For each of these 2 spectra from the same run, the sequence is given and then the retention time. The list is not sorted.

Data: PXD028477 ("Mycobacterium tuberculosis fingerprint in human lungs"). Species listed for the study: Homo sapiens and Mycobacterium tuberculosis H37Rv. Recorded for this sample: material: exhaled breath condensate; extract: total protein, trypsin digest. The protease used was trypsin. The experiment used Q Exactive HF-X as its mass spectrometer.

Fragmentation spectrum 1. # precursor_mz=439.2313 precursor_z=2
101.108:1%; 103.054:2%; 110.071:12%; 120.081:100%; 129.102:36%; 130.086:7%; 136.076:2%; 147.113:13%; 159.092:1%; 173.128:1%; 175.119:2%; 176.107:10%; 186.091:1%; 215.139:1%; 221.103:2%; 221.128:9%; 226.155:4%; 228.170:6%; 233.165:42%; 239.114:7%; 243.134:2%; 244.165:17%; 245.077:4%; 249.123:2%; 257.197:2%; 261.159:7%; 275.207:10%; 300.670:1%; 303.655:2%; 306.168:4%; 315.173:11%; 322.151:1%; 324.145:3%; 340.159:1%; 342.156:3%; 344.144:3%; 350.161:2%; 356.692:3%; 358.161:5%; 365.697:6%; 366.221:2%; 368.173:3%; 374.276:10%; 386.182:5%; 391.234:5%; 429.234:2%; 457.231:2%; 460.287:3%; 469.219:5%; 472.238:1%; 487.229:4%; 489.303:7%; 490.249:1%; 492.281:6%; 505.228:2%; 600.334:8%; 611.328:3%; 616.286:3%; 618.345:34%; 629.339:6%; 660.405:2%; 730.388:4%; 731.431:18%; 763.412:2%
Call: FTHTFPK (prob. 99%)
Marked peaks:
imm F	120.081
y1-H2O	129.102
y2	244.165
y1	147.113
imm H	110.071
y5^2+	315.173
a2	221.128
TH internal	239.114
y1-NH3	130.086
y5	629.339
y6^2+	365.697
y4	492.281
b3	386.182
y3	391.234
b4-H2O	469.219
b4	487.229
y5-H2O^2+	306.168
y2-H2O	226.155
y6	730.388
b5-H2O	616.286
y6-H2O^2+	356.692
b3-H2O	368.173
y5-H2O	611.328
b2	249.123
TH-H2O internal	221.103
THT internal	340.159
THT-H2O internal	322.151
imm K	101.108
Retention time: 18.6 min

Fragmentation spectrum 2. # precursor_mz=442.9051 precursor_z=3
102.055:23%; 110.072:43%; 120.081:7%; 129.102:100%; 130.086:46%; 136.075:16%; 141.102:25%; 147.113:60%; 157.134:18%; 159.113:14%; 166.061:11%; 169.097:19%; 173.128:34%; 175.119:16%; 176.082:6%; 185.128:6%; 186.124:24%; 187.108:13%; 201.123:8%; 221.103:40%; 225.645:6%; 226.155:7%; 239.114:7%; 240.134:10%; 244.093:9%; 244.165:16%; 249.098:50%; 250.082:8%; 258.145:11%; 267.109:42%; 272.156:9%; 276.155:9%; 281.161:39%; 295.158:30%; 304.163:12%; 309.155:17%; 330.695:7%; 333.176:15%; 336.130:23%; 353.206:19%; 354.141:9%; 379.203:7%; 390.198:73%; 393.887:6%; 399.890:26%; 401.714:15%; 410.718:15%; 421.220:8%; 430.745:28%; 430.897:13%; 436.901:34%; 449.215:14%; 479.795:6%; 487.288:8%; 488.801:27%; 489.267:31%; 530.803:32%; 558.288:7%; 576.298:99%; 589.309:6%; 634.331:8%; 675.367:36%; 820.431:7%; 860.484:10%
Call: EHSIK[Carbamidomethyl]VSVGGEK (prob. 90%)
Marked peaks:
y1-H2O	129.102
y6	576.298
y4	390.198
y1	147.113
b2-H2O	249.098
y1-NH3	130.086
imm H	110.072
b2	267.109
y7	675.367
SI-CO internal	173.128
precursor-H2O^3+	436.901
y10^2+	530.803
y5	489.267
y8^2+	430.745
y11^3+	399.890
b3-H2O	336.130
a1	102.055
VS-H2O internal	169.097
b7-H2O^2+	410.718
y3	333.176
b4-H2O	449.215
VS-CO internal	159.113
VS internal	187.108
y2-H2O	258.145
y8	860.484
y2	276.155
GGE internal	244.093
b3	354.141
SI internal	201.123
b5-H2O	634.331
y9^2+	487.288
b7-H2O	820.431
a2	239.114
y6-H2O	558.288
Retention time: 16.0 min